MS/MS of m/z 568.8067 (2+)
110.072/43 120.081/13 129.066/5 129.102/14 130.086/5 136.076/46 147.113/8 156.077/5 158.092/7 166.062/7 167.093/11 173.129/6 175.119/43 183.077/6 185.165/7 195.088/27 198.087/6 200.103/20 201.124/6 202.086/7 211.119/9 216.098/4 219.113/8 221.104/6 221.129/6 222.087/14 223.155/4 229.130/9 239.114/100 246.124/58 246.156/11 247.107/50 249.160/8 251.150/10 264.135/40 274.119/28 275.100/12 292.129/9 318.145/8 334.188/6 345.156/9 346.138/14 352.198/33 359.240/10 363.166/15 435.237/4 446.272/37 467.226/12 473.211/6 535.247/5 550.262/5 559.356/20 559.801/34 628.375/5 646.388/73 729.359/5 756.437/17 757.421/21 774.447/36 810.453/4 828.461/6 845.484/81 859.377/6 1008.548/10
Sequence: QYAQSLSLAR
Probability correct: 0.99
Modifications: none | Elemental formula: C49H81N15O16 | Calculated monoisotopic mass: 1135.5986 Da | Error: +0.2 ppm | Intensity explained: 55% | Cleavages seen: 9 of 9 | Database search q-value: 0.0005 | Order not shown by the fragments: none
Explained peaks:
* 136.076 = Y immonium
* 158.092 = y1-NH3
* 173.129 = int SL-CO
* 175.119 = y1
* 198.087 = int QS-H2O
* 200.103 = int AQ
* 201.124 = int SL
* 216.098 = int QS
* 229.130 = y2-NH3
* 246.156 = y2
* 264.135 = a2
* 274.119 = b2-H2O
* 275.100 = b2-NH3
* 292.129 = b2
* 345.156 = b3-H2O
* 346.138 = b3-NH3
* 359.240 = y3
* 363.166 = b3
* 446.272 = y4
* 473.211 = b4-H2O
* 559.356 = y5
* 559.801 = prec-H2O++
* 628.375 = y6-H2O
* 646.388 = y6
* 756.437 = y7-H2O
* 757.421 = y7-NH3
* 774.447 = y7
* 828.461 = y8-NH3
* 845.484 = y8
* 1008.548 = y9

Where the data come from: Organisms in this study: Spodoptera frugiperda and Trichoplusia ni. Sample details: strain: Sf21; material: cells; extract: tryptic peptides, high pH reversed-phase prefractionated; method: MaxQuant Andromeda peak list, HCD FTMS. The protein sample was treated with trypsin for digestion. Peaks come from MaxQuant's processed lists, in which most multiply charged fragments are given as 1+.